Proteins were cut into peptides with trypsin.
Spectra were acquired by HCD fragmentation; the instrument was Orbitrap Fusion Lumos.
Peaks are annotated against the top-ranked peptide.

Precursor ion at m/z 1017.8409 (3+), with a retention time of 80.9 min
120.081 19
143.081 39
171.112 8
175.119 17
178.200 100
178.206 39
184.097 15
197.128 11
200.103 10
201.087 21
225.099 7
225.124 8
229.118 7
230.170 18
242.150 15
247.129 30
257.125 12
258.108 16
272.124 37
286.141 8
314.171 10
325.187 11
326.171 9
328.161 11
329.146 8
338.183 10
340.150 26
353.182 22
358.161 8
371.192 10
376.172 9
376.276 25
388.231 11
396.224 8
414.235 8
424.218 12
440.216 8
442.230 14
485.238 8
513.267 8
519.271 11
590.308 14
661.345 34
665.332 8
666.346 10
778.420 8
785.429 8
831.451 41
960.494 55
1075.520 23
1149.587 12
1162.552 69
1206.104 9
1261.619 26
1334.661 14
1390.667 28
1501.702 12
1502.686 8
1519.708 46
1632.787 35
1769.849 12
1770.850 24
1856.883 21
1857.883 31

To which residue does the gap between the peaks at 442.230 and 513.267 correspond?
The interval measures 71.037 and matches alanine (A), residue mass 71.037.

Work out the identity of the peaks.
{"175.12": "y(1) +R", "388.23": "y(4) +AAA", "519.27": "y(5) +M", "590.31": "y(6) +A", "661.35": "y(7) +A", "831.45": "y(9) +GI", "960.49": "y(10) +E", "1075.52": "y(11) +D", "1162.55": "y(12) +S", "1261.62": "y(13) +V", "1390.67": "y(14) +E", "1519.71": "y(15) +E", "1632.79": "y(16) +L", "1769.85": "y(17) +H", "1856.88": "y(18) +S", "143.08": "b(2) +AA", "272.12": "b(3) +E", "442.23": "b(5) +LG", "513.27": "b(6) +A", "1501.70": "y(15)-H2O", "1502.69": "y(15)-NH3", "424.22": "b(5)-H2O", "414.24": "a(5)", "171.11": "internal LG", "200.10": "internal AQ", "201.09": "internal AE", "225.10": "internal SH", "229.12": "internal EV", "242.15": "internal LGA", "257.13": "internal GAQ", "258.11": "internal GAE", "314.17": "internal AEL", "328.16": "internal GAQA", "338.18": "internal ISH", "340.15": "internal EEV-H2O", "358.16": "internal EEV", "371.19": "internal AELG", "1770.85": "y(17)+i", "1857.88": "y(18)+i"}

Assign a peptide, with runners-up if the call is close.
AAELGAELGAQAISHLEEVSDEGIAAMAAAR
Assignment confidence: 0.99
Could also be: nothing close

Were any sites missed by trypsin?
No site was missed.